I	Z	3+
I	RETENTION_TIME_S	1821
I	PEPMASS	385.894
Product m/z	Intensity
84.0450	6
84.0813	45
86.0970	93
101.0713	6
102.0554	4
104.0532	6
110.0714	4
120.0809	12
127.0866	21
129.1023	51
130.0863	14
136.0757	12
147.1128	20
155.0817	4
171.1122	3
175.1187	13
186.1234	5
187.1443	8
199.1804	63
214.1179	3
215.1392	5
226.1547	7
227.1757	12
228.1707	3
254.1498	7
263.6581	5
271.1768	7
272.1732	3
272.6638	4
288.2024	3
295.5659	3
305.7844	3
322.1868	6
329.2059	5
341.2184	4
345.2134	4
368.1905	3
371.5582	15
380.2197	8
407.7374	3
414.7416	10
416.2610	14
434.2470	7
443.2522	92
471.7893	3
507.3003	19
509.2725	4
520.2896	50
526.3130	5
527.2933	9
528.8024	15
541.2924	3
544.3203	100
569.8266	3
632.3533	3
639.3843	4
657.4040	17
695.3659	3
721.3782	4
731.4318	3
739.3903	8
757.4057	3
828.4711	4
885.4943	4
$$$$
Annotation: y_1 +K = 147.11; y_3 +PT = 345.21; y_5 +RM = 632.35; y_7 +PV = 828.47; y_7^2+ = 414.74; y_8 +G = 885.49; y_8^2+ = 443.25; y_9^2+ +K[Carbamyl] = 528.80; b_2 +VK[Carbamyl] = 271.18; y_1-18 = 129.10; y_1-17 = 130.09; y_8-18^2+ = 434.25; y_9-17^2+ = 520.29; b_2-17 = 254.15; b_2-18^2+ = 127.09; precursor-17^3+ = 380.22; immonium K-17 = 84.08; immonium M = 104.05
Best hit: VK[Carbamyl]GPVRMPTK - 0.75 or [Carbamyl]-VKGPVRMPTK - 0.15
Protein's organism: Homo sapiens | Neutral mass: 1154.660 Da

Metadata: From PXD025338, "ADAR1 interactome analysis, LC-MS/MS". The origin of the sample is Homo sapiens. Sample details: strain: HEK-293T; material: cells. Proteolysis: trypsin. Recorded with HCD fragmentation (instrument: Q Exactive).